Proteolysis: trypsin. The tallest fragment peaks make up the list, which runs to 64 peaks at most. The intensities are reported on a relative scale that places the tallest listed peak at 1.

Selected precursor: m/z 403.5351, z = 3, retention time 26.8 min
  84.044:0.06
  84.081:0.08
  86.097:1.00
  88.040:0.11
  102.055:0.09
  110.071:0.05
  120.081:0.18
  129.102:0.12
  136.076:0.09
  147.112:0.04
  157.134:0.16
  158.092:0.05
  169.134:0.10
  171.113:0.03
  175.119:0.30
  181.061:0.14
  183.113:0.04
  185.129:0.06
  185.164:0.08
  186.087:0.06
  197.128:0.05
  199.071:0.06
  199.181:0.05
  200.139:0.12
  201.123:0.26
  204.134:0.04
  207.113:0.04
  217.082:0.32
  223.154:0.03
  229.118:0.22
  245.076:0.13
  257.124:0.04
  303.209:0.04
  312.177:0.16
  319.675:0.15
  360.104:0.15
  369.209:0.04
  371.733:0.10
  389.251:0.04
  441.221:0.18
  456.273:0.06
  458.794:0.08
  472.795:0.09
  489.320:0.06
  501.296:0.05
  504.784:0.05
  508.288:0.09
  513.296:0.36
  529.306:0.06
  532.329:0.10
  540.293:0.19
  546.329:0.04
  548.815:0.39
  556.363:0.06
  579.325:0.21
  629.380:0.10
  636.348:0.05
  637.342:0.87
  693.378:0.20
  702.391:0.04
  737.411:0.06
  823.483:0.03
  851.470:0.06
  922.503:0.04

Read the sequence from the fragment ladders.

A precursor at m/z 403.5351 with charge 3+ means a neutral mass of 1207.583 Da.

y series, C-terminal residue first, counted from water plus a proton (19.018):
y1 175.119: +156.101 = R
y2 312.177: +137.058 = H
y3 441.221: +129.044 = E
y4 540.293: +99.072 = V
y5 637.342: +97.049 = P
From: last y ion; to: whole peptide (MH+); difference: 571.25 = a gap, left open

b ladder (N-terminus first), start = proton (1.007):
b2 245.076: +244.069 = a gap that may be D + E, or M(+15.99) + P (this step gives no order)
b3 360.104: +115.028 = D

The complement of y 637.342 lies 212.15 from b 360.104: a gap that may be L/I + V (this step gives no order)

Result: [gap 244.069]D[gap 212.15]PVEHR, incomplete where a mass is shown.

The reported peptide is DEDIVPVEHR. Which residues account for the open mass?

244.069: DE, 244.070 by calculation
212.15: IV, 212.152 by calculation
Its calculated mass is 1207.583 Da, and the precursor gives 1207.583.

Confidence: 99%
Fragment matches: 84.04 [imm. E-H2O]; 86.10 [imm. L/I]; 88.04 [a1]; 102.06 [imm. E]; 110.07 [imm. H]; 158.09 [y1-NH3]; 169.13 [internal VP-CO]; 175.12 [y1]; 197.13 [internal VP]; 201.12 [internal DI-CO]; 217.08 [a2]; 229.12 [internal DI]; 245.08 [b2]; 312.18 [y2]; 360.10 [b3]; 441.22 [y3]; 540.29 [y4]; 637.34 [y5]